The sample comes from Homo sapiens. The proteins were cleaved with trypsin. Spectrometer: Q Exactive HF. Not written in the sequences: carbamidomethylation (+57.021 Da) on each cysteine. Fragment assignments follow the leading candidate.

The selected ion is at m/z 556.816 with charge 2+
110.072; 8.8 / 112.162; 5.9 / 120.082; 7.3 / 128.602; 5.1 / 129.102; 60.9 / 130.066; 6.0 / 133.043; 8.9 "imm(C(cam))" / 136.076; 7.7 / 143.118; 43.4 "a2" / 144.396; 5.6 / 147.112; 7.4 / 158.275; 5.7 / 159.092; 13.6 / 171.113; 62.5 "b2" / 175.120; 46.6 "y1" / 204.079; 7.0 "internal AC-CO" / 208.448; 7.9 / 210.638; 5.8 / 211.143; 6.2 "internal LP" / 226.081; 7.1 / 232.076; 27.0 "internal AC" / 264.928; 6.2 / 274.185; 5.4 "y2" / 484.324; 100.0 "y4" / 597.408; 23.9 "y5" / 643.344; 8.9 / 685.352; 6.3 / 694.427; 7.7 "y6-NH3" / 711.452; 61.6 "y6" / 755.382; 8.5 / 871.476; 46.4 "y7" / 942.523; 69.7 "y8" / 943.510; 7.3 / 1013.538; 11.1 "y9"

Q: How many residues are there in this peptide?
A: Number of residues: 10.

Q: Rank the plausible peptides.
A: VAACNLPIVR (confidence 0.99)